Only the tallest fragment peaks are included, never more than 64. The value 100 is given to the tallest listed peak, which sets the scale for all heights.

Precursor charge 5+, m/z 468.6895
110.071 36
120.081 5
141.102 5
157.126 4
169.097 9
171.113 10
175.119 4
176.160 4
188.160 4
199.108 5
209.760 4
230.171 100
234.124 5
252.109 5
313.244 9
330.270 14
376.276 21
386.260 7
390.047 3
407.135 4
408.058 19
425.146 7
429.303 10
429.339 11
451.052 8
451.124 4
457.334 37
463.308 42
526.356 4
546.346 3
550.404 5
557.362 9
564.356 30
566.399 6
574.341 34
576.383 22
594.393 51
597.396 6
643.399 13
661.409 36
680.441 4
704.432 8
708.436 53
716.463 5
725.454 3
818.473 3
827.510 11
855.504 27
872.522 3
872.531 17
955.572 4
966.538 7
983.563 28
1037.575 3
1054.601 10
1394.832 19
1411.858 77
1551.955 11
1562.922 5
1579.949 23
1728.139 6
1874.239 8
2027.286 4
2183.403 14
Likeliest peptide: K(+229.16)VHNFQAK(+229.16)PAVPTSK(+229.16) (good)
Modified residues: a TMT 6/10/11-plex tag on K1, a TMT 6/10/11-plex tag on K8 and a TMT 6/10/11-plex tag on K15
Elemental formula: C99[13C]12H182N25[15N]3O26
Calculated monoisotopic mass: 2338.4094 Da
Bond coverage: 12 of 14
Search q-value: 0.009
Protein match: Isoform 2 of Surfactant protein C (SFTPC, P11686-2)
Organism: Homo sapiens
Observed mass: 2338.411 Da
Peak annotations:
y1: 376.276
y2: 463.308
y3: 564.356
y4: 661.409
b2: 457.334
b3: 594.393
b4: 708.436
b5: 855.504
b6: 983.563
b7: 1054.601
b8: 1411.858
b10: 1579.949
y3-H2O: 546.346
y4-H2O: 643.399
b3-H2O: 576.383
b6-NH3: 966.538
b7-NH3: 1037.575
b8-NH3: 1394.832
b10-NH3: 1562.922
a1: 330.270
a2: 429.339
a3: 566.399
a4: 680.441
a5: 827.510
a6: 955.572
a10: 1551.955
int(PA-CO): 141.102
int(PA): 169.097
int(AV): 171.113
int(PT): 199.108
int(HN): 252.109
int(AK(+229.16)): 429.303
int(AK(+229.16)P): 526.356
int(QAK(+229.16)): 557.362
int(AK(+229.16)PA): 597.396
int(FQAK(+229.16)): 704.432
imm(H): 110.071
imm(F): 120.081
intact tag: 230.171

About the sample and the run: Species: Homo sapiens. Experimental condition: strain: SPC2 induced pluripotent stem cell line; material: iPSC-derived alveolar epithelial type 2 cells; time: day 113 of differentiation; medium: CK+DCI medium, 3D Matrigel alveolospheres. The digesting enzyme was trypsin. Data acquired on Q Exactive HF-X. Charge deconvolution was applied to those fragments whose charge was readable.